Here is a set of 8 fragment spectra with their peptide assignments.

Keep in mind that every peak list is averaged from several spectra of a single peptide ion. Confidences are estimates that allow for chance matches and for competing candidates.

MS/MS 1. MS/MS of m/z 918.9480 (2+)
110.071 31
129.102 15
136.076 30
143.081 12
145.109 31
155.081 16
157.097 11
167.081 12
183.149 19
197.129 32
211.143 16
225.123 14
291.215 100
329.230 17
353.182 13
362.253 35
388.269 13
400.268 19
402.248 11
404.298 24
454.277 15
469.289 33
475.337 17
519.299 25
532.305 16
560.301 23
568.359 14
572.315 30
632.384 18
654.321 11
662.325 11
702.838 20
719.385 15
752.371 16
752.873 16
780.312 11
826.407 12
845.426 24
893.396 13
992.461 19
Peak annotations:
y7: 780.31
y8 +L: 893.40
y9 +V: 992.46
b2 +[+144.1021]-AL: 329.23
b3 +A: 400.27
b4 +C[+57.0215]: 560.30
b7 +VAD: 845.43
a4: 532.31
intact tag: 145.11
ID: [+144.1021]-ALAC[+57.0215]VADVLGC[+57.0215]MAEGR
Confidence: 90%

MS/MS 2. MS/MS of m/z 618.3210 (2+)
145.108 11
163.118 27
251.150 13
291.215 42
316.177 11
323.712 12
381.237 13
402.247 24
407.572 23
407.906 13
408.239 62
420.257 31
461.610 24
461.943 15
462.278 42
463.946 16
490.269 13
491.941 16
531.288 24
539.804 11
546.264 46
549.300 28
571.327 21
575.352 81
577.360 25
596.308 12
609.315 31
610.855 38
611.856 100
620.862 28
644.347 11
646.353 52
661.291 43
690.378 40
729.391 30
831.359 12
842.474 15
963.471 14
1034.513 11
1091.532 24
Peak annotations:
y5: 575.35
y6 +D: 690.38
y9 +GTD: 963.47
y10 +A: 1034.51
b5: 546.26
b6 +D: 661.29
b8-H2O: 831.36
p-H2O(2+): 609.32
intact tag: 145.11
ID: [+144.1021]-GAGTDDSTLVR
Confidence: 90%

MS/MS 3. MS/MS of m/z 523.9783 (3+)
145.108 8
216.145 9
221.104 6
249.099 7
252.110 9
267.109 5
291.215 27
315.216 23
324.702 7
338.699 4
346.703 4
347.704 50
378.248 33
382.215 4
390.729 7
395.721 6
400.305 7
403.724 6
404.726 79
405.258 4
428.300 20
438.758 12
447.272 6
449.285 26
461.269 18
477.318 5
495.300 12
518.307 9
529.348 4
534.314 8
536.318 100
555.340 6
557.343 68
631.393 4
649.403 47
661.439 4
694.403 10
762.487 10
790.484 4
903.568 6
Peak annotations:
y1 +K[+144.1021]: 291.22
y2 +S: 378.25
y3 +A: 449.29
y4 +S: 536.32
y5 +L: 649.40
y6 +L: 762.49
b1 +[+144.1021]-A: 216.15
b2 +V: 315.22
b3 +I: 428.30
b4 +E: 557.34
b5 +H: 694.40
b5(2+): 347.70
b6(2+) +N: 404.73
b7(2+) +L: 461.27
y5-H2O: 631.39
b5-H2O(2+): 338.70
b6-H2O(2+): 395.72
a3: 400.31
a4: 529.35
p-NH3(3+): 518.31
internal EH-H2O: 249.10
internal HN: 252.11
internal EH: 267.11
intact tag: 145.11
ID: [+144.1021]-AVIEHNLLSASK[+144.1021]
Confidence: 99%

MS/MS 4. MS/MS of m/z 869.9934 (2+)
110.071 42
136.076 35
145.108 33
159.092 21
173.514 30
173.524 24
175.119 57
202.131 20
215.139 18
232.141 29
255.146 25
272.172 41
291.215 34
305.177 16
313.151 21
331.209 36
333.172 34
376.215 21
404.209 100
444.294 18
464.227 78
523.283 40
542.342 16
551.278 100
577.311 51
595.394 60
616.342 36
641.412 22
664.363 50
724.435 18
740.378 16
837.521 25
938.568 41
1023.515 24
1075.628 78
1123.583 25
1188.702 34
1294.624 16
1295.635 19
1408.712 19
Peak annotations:
y1 +R: 175.12
y2 +P: 272.17
y5 +PLI: 595.39
y6 +E: 724.44
y7 +L: 837.52
y8 +T: 938.57
y9 +H: 1075.63
y10 +L: 1188.70
b1 +[+144.1021]-G: 202.13
b2 +M: 333.17
b3 +A: 404.21
b4 +F: 551.28
b5 +L: 664.36
y2-NH3: 255.15
a2: 305.18
a3: 376.22
a4: 523.28
internal TL: 215.14
H immonium: 110.07
intact tag: 145.11
ID: [+144.1021]-GMAFLHTLEPLIPR
Confidence: 99%

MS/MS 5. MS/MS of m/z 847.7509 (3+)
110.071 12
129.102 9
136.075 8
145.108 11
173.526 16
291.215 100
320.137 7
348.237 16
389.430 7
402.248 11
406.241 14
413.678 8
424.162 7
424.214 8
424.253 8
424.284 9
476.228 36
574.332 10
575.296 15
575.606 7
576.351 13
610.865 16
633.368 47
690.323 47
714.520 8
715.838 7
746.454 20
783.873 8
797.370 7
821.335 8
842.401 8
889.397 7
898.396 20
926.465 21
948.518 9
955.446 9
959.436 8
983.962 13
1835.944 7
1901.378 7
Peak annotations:
y1 +K[+144.1021]: 291.22
y2 +D: 406.24
y4 +GL: 576.35
y5 +G: 633.37
y6 +I: 746.45
y8 +SD: 948.52
y15(2+): 926.47
b3 +[+144.1021]-AME: 476.23
b4 +V: 575.30
b5 +D: 690.32
b11(2+): 715.84
b12(2+) +Y: 797.37
b14(2+) +SD: 898.40
b14-H2O(2+): 889.40
Y immonium: 136.08
intact tag: 145.11
ID: [+144.1021]-AMEVDERPTEQYSDIGGLDK[+144.1021]
Confidence: 99%

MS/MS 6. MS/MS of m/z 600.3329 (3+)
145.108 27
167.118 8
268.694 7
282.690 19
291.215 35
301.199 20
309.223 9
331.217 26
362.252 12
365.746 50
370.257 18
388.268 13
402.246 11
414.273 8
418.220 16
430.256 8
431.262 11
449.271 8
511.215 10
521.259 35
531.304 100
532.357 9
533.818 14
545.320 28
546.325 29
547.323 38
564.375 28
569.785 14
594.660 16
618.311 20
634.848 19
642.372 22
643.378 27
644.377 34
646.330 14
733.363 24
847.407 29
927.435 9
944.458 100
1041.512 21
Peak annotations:
y3 +GWR: 418.22
y4 +I: 531.30
y5 +D: 646.33
y6 +S: 733.36
y7 +N: 847.41
y8 +P: 944.46
y9 +P: 1041.51
y9(2+): 521.26
y10(2+) +P: 569.79
y11(2+) +P: 618.31
b2 +[+144.1021]-FK[+144.1021]: 564.38
b2(2+): 282.69
b3(2+) +P: 331.22
b7(2+): 533.82
b9(2+) +SD: 634.85
y8-NH3: 927.44
p-NH3(3+): 594.66
internal K[+144.1021]P: 370.26
internal PPNSD: 511.22
intact tag: 145.11
ID: [+144.1021]-FK[+144.1021]PPPPNSDIGWR
Confidence: 99%

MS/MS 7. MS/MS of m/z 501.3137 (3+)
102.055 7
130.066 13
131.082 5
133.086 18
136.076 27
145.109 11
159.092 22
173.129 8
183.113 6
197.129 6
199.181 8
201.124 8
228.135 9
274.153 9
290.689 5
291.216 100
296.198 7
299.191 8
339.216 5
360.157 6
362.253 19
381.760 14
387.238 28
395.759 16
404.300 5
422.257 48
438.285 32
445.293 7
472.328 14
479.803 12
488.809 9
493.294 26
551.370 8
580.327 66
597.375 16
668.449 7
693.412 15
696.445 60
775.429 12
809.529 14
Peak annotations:
y1 +K[+144.1021]: 291.22
y2 +M: 422.26
y3 +A: 493.29
y4 +S: 580.33
y5 +I: 693.41
b1 +[+144.1021]-E: 274.15
b2 +L: 387.24
b4 +LP: 597.38
b5 +V: 696.45
b6 +L: 809.53
a3: 472.33
a5: 668.45
internal IS-CO: 173.13
internal IS-H2O: 183.11
internal PV: 197.13
internal IS: 201.12
E immonium: 102.06
intact tag: 145.11
ID: [+144.1021]-ELLPVLISAMK[+144.1021]
Confidence: 99%

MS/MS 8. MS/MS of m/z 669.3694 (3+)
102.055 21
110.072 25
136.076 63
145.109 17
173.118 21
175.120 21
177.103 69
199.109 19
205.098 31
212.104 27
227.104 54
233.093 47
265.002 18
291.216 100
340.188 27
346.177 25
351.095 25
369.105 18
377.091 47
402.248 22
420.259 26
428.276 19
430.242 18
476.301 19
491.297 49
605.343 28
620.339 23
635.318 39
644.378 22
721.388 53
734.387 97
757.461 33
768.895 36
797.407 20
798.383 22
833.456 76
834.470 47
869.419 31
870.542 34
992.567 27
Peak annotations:
y1 +K[+144.1021]: 291.22
y2 +E: 420.26
y3 +A: 491.30
y4 +E: 620.34
y5 +T: 721.39
y6 +L: 834.47
b3 +[+144.1021]-ALF: 476.30
b4 +E: 605.34
b5 +E: 734.39
b6 +V: 833.46
y2-H2O: 402.25
internal PEL: 340.19
E immonium: 102.06
intact tag: 145.11
ID: [+144.1021]-ALFEEVPELLTEAEK[+144.1021]
Confidence: 99%

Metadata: The sample was sourced from Plasmodium falciparum. Fragmentation | HCD.